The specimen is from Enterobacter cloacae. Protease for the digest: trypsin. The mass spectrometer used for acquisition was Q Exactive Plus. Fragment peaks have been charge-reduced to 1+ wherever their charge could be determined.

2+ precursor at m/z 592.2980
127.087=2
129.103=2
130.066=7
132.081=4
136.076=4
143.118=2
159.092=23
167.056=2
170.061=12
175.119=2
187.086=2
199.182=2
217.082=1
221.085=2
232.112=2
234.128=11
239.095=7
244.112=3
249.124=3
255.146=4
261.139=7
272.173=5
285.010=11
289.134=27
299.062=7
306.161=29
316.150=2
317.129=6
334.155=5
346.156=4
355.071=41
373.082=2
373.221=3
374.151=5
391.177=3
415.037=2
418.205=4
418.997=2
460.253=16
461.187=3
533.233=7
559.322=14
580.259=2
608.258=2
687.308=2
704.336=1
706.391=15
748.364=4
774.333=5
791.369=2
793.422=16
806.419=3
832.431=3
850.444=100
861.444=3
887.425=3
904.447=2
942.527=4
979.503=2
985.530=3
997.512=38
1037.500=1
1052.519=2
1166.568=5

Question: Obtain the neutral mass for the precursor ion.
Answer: Taking the proton mass 1.00728 off the m/z and then multiplying by 2 gives 1182.581 Da.

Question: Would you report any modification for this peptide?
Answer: No modification to report.

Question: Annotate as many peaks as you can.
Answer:
175.119 y1
272.173 y2
373.221 y3
460.253 y4
559.322 y5
706.391 y6
793.422 y7
850.444 y8
997.512 y9
334.155 b2
391.177 b3
255.146 y2-17
832.431 y8-18
979.503 y9-18
306.161 a2
159.092 immonium W

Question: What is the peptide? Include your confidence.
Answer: {"WFGSFVSTPR": "confident"}

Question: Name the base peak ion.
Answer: The identity of the m/z 850.444 peak is y8: the last 8 residues (GSFVSTPR), charge 1+.